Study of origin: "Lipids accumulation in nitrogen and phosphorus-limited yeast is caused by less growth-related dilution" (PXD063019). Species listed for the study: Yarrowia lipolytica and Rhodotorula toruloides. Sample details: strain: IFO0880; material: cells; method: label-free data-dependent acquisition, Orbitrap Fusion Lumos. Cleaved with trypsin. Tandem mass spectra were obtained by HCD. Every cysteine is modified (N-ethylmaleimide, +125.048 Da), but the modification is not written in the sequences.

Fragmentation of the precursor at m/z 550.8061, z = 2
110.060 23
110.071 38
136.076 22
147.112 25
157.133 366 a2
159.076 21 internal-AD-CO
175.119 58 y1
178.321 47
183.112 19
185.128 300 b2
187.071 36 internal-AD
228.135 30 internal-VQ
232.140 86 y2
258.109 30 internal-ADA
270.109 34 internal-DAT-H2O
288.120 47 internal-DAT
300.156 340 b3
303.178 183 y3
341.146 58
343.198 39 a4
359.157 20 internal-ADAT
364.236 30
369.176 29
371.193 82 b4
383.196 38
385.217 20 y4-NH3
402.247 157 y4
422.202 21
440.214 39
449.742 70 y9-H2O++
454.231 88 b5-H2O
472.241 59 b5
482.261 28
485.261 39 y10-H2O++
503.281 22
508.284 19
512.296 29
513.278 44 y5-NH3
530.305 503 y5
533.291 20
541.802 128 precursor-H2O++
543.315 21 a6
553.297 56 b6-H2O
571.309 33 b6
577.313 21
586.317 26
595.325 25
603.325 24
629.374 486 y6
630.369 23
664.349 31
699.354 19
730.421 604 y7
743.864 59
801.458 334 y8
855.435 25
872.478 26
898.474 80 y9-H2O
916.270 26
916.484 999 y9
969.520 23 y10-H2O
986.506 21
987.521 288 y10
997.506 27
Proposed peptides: {"LADATVQVAGR": "99%"}
Chemical formula: C46H81N15O16
Calculated monoisotopic mass: 1099.5986 Da
Precursor error: -0.8 ppm
Cleavages seen: 10 of 10
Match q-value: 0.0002
Stretches of unproven order: none